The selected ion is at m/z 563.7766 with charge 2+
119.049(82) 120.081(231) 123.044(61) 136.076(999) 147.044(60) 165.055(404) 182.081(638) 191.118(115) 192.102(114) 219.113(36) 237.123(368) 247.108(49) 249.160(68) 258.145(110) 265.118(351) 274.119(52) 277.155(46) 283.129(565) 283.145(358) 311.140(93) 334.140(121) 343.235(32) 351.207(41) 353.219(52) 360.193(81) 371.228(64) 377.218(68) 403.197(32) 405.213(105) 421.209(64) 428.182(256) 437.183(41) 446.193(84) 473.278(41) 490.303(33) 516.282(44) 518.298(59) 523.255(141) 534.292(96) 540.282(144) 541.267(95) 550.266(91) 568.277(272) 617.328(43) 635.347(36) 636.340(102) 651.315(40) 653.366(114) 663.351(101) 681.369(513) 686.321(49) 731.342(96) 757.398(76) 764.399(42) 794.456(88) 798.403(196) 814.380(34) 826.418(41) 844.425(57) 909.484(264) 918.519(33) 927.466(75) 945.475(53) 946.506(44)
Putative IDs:
1. YFSGLIYTY | secure, 99%
Chemical formula: C57H75N9O15 | Error: +0.3 ppm | Share of listed intensity explained: 57% | Backbone bonds with an ion: 5 of 8 | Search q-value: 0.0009 | Protein: Myosin-11 (MYH11, P35749) | Measured neutral mass: 1125.539 Da | Order taken from the database: Y1-F2, S3-L5
Labelled peaks: 120.081 Imm-F | 136.076 Imm-Y | 182.081 y1 | 249.160 int IY-28 | 258.145 int SGL | 265.118 y2-18 | 277.155 int IY | 283.129 y2 | 283.145 a2 | 311.140 b2 | 371.228 int SGLI | 405.213 int FSGL | 428.182 y3-18 | 437.183 b4-18 | 446.193 y3 | 540.282 a5 | 541.267 y4-18 | 550.266 b5-18 | 568.277 b5 | 663.351 b6-18 | 798.403 y7-18 | 826.418 b7-18 | 844.425 b7 | 927.466 b8-18 | 945.475 b8

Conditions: The sample comes from Homo sapiens. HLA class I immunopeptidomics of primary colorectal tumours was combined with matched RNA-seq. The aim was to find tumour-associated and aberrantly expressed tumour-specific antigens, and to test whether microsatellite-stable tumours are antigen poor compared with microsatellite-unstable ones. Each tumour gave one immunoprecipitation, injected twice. Conditions of this sample: material: primary tumor tissue (colon); clinical group: mucinous adenocarcinoma; extract: HLA class I peptides (W6/32 immunoprecipitation). Was there a digestion step? No, the peptides were measured without protease treatment. Acquired on Orbitrap Ascend.